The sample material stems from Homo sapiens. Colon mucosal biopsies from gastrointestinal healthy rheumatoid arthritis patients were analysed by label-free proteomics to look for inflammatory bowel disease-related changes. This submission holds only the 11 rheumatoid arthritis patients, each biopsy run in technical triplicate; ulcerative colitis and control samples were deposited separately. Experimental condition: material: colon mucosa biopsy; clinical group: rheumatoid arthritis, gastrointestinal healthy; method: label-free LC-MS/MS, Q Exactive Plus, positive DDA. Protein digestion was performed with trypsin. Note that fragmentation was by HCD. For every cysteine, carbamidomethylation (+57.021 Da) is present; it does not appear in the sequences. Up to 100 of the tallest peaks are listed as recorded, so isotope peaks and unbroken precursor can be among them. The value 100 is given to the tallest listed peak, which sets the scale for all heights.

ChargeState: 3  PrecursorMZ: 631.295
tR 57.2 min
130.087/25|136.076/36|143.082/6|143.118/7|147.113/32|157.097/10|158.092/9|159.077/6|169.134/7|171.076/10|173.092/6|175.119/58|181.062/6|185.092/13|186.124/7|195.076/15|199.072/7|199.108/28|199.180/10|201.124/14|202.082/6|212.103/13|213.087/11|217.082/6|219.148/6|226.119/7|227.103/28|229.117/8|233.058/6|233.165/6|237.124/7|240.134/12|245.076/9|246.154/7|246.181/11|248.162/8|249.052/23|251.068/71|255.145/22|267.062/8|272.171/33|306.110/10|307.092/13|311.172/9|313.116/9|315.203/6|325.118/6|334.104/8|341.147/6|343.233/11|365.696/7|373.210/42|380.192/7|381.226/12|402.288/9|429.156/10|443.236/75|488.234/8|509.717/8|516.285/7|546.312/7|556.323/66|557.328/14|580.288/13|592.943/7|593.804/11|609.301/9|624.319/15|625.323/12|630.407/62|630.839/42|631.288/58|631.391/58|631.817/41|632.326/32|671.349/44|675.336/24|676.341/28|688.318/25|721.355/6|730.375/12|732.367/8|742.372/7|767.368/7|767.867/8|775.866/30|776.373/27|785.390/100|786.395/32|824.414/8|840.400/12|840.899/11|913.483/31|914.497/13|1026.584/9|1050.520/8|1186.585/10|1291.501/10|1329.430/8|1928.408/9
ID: NPESNYCLKNDLGNPR via the M+1 peak, good or N(+0.98)PESNYCLKNDLGNPR, speculative
The extra dalton could be deamidation or an isotope peak.
Elemental formula: C78H123N25O28S; Calculated monoisotopic mass: 1889.8690 Da; Intensity explained: 44%; Order not fixed by the main ion series: N1-P2, G13-N14
Matched peaks, assuming the first: y1+ +R (175.119); y2+ +P (272.171); y4+ +GN (443.236); y5+ +L (556.323); y6+ +D (671.349); y7+ +N (785.390); y8+ +K (913.483); y9+ +L (1026.584); y10+ +C (1186.585); y10++ (593.804); y11++ +Y (675.336); y12++ +N (732.367); y13++ +S (775.866); y14++ +E (840.400); b2+ +NP (212.103); b3+ +E (341.147); y1-NH3+ (158.092); y2-NH3+ (255.145); y7-H2O+ (767.368); b2-NH3+ (195.076); int ES-H2O (199.072); int PE-CO (199.108); int DL-CO (201.124); int SN (202.082); int ES (217.082); int PE (227.103); int DL (229.117); imm(Y) (136.076); y5+ M+1 (557.328); y13++ M+1 (776.373); y7+ M+1 (786.395); y14++ M+1 (840.899)